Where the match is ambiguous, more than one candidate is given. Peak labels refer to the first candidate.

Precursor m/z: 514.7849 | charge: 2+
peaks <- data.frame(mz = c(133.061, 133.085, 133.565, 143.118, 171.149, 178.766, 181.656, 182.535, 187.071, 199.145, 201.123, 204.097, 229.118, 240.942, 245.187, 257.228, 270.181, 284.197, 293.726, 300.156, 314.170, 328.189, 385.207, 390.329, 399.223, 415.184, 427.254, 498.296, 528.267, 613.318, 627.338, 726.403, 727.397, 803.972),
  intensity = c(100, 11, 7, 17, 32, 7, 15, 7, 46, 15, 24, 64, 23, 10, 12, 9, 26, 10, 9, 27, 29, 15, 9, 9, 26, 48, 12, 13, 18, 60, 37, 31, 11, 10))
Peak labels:
133.06,y1 +N
204.10,y2 +A
199.15,b2 +VV
314.17,b3 +D
427.25,b4 +L
498.30,b5 +A
613.32,b6 +D
726.40,b7 +I
187.07,y2-NH3
399.22,y4-NH3
171.15,a2
201.12,int DL-CO
229.12,int DL
284.20,int IVA
300.16,int DLA
328.19,int VDL
415.18,int DLAD
Likeliest peptide: VVDLADIVAN
Est. probability: 0.99
Calculated mass: 1027.5550 Da
Precursor mass error: +0.3 ppm
Bonds covered: 8 of 9
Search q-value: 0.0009
Observed mass: 1027.555 Da
Cleavage: one end was not made by the enzyme

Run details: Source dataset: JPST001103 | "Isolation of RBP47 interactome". The origin of the sample is Arabidopsis thaliana. Experimental condition: material: leaf; extract: anti-GFP immunoprecipitate, on-bead tryptic digest. The enzyme used for digestion was trypsin. Instrument used: LTQ Orbitrap.